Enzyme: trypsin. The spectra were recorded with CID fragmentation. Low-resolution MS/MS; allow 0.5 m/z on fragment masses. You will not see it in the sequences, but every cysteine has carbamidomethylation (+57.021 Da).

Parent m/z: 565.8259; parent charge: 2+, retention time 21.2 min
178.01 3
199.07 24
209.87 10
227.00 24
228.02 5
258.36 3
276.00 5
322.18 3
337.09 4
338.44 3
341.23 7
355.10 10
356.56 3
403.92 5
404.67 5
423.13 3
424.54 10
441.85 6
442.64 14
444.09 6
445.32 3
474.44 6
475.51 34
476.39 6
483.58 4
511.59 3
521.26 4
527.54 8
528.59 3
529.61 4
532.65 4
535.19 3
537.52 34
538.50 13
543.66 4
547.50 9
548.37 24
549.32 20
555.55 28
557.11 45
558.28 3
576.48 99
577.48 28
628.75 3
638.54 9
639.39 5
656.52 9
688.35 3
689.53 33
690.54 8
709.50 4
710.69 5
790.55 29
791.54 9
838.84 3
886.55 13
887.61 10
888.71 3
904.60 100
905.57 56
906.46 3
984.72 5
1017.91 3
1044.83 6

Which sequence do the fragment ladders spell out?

The precursor ion (m/z 565.8259, charge 2+) has a neutral mass of 1129.637 Da.

Here is the y series, read from the C-terminus and starting from water plus a proton (19.018):
y? 475.51: +456.49 = a gap, not read here
y? 576.48: +100.97 = T
y? 689.53: +113.05 = L/I
y? 790.55: +101.02 = T
y? 904.60: +114.05 = N
From the last y ion to the whole peptide (MH+): 226.04 = possibly E + P, or L/I + L/I

Stepping through the b ions from the N-terminus, beginning from a proton (1.007):
b? 341.23: +340.22 = a gap, not read here
b? 442.64: +101.41 = T
b? 555.55: +112.91 = L/I
b? 656.52: +100.97 = T
b? 984.72: +328.20 = a gap, not read here
Mass difference, last b ion to MH+ minus H2O: 127.91 = K/Q

That gives {226.04}NTLT{328.20}(K/Q); these steps do not settle the rest. L is written for L/I.

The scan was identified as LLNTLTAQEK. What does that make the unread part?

LL weighs 226.168, for the gap of 226.04.
AQE weighs 328.138, for the gap of 328.20.
Its calculated mass is 1129.634 Da, and the precursor gives 1129.637.

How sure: firm, 99%
Assignments: 199.07 is a(2), 258.36 is y(2)-18, 341.23 is b(3), 424.54 is b(4)-18, 442.64 is b(4), 475.51 is y(4), 476.39 is y(4) iso1, 537.52 is b(5)-18, 555.55 is b(5), 557.11 is prec-18^2+, 576.48 is y(5), 577.48 is y(5) iso1, 638.54 is b(6)-18, 656.52 is b(6), 689.53 is y(6), 690.54 is y(6) iso1, 709.50 is b(7)-18, 790.55 is y(7), 791.54 is y(7) iso1, 886.55 is y(8)-18, 904.60 is y(8), 905.57 is y(8) iso1, 984.72 is b(9)